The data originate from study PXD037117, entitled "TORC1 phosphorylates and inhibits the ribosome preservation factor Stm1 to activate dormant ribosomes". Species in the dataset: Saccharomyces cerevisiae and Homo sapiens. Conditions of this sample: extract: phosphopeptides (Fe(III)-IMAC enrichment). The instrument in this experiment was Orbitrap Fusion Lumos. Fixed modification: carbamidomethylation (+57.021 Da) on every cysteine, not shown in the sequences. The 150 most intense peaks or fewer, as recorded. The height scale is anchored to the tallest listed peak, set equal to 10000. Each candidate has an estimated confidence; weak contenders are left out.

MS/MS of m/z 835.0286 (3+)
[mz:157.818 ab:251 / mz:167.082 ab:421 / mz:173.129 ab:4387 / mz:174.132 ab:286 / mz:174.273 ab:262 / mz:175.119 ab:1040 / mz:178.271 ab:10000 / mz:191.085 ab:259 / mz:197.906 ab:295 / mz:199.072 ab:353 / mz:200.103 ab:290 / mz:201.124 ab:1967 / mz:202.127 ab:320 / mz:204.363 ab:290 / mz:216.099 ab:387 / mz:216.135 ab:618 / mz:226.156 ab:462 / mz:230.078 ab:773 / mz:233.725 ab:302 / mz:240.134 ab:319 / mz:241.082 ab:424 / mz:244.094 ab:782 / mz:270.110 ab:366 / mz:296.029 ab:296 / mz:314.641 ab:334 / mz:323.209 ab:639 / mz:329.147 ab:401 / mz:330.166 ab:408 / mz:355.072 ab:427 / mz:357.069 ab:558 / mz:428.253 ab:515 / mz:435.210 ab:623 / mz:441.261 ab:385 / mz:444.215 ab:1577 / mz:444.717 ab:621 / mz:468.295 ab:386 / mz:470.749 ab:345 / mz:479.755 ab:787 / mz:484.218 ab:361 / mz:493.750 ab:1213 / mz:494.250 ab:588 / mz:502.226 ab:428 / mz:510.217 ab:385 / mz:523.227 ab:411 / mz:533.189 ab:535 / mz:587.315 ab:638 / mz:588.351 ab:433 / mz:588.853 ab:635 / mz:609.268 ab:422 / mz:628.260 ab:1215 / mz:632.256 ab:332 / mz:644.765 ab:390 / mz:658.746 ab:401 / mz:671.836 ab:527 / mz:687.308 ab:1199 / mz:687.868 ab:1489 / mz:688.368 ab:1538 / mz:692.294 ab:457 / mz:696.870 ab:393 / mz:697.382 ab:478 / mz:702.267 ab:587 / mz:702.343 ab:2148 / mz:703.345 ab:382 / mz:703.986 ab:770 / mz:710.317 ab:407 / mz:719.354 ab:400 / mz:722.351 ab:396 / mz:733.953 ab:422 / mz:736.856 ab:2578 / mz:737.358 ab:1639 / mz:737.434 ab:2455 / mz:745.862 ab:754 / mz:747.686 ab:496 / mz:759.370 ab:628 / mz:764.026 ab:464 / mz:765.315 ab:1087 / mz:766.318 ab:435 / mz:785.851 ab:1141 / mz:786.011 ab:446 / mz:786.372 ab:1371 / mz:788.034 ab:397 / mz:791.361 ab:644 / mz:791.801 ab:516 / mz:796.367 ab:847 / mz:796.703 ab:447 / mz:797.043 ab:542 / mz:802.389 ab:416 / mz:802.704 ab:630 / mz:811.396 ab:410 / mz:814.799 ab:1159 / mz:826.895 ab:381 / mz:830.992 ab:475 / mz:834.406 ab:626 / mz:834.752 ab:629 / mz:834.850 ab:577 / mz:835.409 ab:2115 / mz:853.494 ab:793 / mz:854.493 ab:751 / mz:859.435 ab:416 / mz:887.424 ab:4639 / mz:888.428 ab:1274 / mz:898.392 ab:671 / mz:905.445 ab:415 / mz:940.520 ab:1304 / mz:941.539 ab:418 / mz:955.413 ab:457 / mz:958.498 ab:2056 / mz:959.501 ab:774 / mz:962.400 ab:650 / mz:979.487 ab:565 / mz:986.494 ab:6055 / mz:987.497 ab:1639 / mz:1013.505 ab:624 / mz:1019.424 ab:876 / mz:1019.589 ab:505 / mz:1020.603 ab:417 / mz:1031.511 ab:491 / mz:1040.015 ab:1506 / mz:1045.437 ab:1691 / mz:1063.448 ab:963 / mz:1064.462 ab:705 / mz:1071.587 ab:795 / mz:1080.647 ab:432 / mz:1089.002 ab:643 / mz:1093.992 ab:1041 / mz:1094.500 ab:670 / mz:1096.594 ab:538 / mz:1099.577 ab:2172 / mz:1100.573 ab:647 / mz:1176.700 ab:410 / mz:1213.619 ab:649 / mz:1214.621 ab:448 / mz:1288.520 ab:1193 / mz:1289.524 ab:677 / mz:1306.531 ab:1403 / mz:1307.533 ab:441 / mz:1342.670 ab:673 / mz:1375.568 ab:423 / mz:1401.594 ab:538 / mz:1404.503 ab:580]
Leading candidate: TVETRDGQVINETS[Phospho]QHHDDLE
Conf.: 90%
Not ruled out: TVETRDGQVINET[Phospho]SQHHDDLE (prob. 5%)
The doubt is over which residue is modified.
Mods: phosphorylation on S14
Monoisotopic mass: 2502.0660 Da
Error: -0.8 ppm
Share of listed intensity explained: 38%
Backbone bonds with an ion: 12 of 20
Identified fragments, taking the likeliest candidate: y5 at 628.260, y6 at 765.315, y11 at 1404.503, b2 at 201.124, b3 at 330.166, b5 at 587.315, b6 at 702.343, b7 at 759.370, b8 at 887.424, b8++ at 444.215, b9 at 986.494, b9++ at 493.750, b10 at 1099.577, b11 at 1213.619, b12 at 1342.670, b12++ at 671.836, y8-H3PO4 at 962.400, y9-H3PO4 at 1063.448, y11-H3PO4 at 1306.531, y12-H3PO4++ at 710.317, b8-H2O++ at 435.210, a2 at 173.129, a8 at 859.435, a9 at 958.498, a10 at 1071.587, int. ETRD at 502.226, a2 iso1 at 174.132, b2 iso1 at 202.127, b8++ iso1 at 444.717, b9++ iso1 at 494.250, b6 iso1 at 703.345, y6 iso1 at 766.318, b8 iso1 at 888.428, a9 iso1 at 959.501, b9 iso1 at 987.497, y9-H3PO4 iso1 at 1064.462, b10 iso1 at 1100.573, b11 iso1 at 1214.621, y11-H3PO4 iso1 at 1307.533